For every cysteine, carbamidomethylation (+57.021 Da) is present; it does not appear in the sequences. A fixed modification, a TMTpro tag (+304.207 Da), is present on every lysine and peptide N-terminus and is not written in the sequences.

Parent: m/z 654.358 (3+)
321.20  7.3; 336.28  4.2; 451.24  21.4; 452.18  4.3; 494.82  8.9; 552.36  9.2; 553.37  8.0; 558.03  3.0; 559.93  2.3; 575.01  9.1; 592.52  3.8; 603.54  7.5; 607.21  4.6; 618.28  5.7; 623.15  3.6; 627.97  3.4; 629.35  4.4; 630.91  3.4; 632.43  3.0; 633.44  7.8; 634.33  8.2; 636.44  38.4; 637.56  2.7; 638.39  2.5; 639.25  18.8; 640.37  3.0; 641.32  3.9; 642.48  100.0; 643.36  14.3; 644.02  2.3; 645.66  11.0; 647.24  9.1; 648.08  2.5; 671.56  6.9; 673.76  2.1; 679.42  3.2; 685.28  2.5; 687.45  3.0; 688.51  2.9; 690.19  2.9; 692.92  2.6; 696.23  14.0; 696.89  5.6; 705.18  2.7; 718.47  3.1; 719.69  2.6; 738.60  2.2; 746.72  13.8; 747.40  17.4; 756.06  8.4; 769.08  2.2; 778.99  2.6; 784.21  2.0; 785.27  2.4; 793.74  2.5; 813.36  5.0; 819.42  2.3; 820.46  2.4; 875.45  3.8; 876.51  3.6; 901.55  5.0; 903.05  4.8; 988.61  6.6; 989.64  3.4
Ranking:
- LCTPVICSSSTK | fairly high
Modified residues: only the fixed ones
Formula: C71[13C]14H147N17[15N]4O26S2
Theoretical neutral mass: 1960.0619 Da
Explained intensity: 27%
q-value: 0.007
Protein's organism: Homo sapiens
Residues whose order the peaks leave open: L1-T3, P4-V5
Annotation:
m/z 451.24: y1
m/z 639.25: y3
m/z 696.23: b10-H2O++
m/z 746.72: b11-H2O++
m/z 552.36: y2
m/z 575.01: b7++
m/z 494.82: b6++
m/z 756.06: b11++
m/z 988.61: b6
m/z 813.36: y5
m/z 452.18: y1 13C
m/z 875.45: b5
m/z 989.64: b6 13C
m/z 679.42: b3
m/z 640.37: y3 13C

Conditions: The material is from Homo sapiens. The sample: strain: HEK293A; material: cells; extract: streptavidin pulldown of biotinylated proteins; multiplexed conditions: Galphaq(Q209L)-TurboID, Galphaq(wild type)-TurboID, TurboID-CaaX control. The enzyme used for digestion was trypsin. Mass spectrometer Orbitrap Fusion, fragmentation CID. Fragment masses are of low resolution, good to about 0.5 m/z.